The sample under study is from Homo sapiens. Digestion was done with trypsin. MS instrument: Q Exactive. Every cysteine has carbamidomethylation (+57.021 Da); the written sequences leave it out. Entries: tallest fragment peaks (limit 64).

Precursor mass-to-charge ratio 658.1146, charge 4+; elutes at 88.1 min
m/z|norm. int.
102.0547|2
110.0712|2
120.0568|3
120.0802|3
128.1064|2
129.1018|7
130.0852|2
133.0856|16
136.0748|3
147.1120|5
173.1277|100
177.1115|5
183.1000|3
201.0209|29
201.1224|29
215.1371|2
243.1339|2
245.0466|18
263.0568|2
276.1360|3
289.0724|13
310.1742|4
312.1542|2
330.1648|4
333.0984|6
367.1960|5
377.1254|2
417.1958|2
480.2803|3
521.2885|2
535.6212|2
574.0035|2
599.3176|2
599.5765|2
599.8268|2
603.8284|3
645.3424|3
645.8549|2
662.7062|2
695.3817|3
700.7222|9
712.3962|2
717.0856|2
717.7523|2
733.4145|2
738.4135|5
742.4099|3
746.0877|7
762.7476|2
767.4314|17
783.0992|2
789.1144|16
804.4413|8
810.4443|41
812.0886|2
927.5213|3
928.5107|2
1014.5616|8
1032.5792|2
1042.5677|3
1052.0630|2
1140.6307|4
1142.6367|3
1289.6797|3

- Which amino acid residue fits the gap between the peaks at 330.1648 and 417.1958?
  The step is 87.0310; serine (S) has residue mass 87.0320 and matches it.

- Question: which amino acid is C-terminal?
  K (lysine).

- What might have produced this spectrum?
  * SLESINSRLQLVM(+15.99)KSGKYVLGYK (0.99)

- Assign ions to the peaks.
  m/z 147.1120: y1 +K
m/z 310.1742: y2 +Y
m/z 367.1960: y3 +G
m/z 480.2803: y4 +L
m/z 742.4099: y6 +YV
m/z 927.5213: y8 +GK
m/z 1014.5616: y9 +S
m/z 1142.6367: y10 +K
m/z 1289.6797: y11 +M(+15.99)
m/z 645.3424: y11^2+
m/z 662.7062: y17^3+
m/z 700.7222: y18^3+ +N
m/z 738.4135: y19^3+ +I
m/z 767.4314: y20^3+ +S
m/z 810.4443: y21^3+ +E
m/z 201.1224: b2 +SL
m/z 330.1648: b3 +E
m/z 417.1958: b4 +S
m/z 129.1018: y1-H2O
m/z 130.0852: y1-NH3
m/z 312.1542: b3-H2O
m/z 173.1277: a2
m/z 215.1371: internal LE-CO
m/z 243.1339: internal LE
m/z 276.1360: internal M(+15.99)K
m/z 102.0547: imm E
m/z 136.0748: imm Y

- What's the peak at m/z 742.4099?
  At m/z 742.4099 the ion is y6, which denotes the last 6 residues (YVLGYK), charge 1+.

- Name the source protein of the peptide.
  Large ribosomal subunit protein eL30 (RPL30, P62888), residues 10 to 32.

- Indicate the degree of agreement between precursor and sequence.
  theoretical_mz=658.1150; error=-0.6 ppm.

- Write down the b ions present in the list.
  b2, b3 and b4.